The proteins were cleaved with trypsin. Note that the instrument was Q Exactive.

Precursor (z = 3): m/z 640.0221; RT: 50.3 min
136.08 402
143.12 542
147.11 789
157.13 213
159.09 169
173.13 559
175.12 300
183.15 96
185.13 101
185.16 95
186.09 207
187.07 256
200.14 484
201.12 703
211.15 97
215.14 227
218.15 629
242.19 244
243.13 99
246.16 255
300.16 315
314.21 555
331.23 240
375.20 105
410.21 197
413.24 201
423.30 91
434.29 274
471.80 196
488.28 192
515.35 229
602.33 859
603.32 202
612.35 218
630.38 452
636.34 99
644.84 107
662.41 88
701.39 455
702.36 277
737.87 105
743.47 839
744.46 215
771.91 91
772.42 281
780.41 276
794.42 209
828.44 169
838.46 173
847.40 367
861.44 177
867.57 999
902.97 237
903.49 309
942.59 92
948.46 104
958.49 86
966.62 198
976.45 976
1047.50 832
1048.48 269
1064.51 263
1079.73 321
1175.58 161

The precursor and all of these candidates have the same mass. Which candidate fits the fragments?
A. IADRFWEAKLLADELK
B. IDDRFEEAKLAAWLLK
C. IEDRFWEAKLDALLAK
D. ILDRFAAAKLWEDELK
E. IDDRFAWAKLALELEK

Answer: C, IEDRFWEAKLDALLAK.

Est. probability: 0.99
Fragment assignments:
147.11: y1
157.13: int AL-CO
159.09: immonium W
185.13: int AL
187.07: int DA
200.14: y2-H2O
201.12: y2-NH3
215.14: a2
218.15: y2
242.19: int KL
243.13: b2
300.16: int LDA
314.21: y3-NH3
331.23: y3
413.24: int LDAL
471.80: y9++
515.35: y5
602.33: y15+++
630.38: y6
644.84: b10++
702.36: b11++
737.87: b12++
743.47: y7
772.42: y13-NH3++
794.42: b13++
838.46: y14++
847.40: b6
902.97: y15++
942.59: y9
948.46: a7
976.45: b7
1047.50: b8
1175.58: b9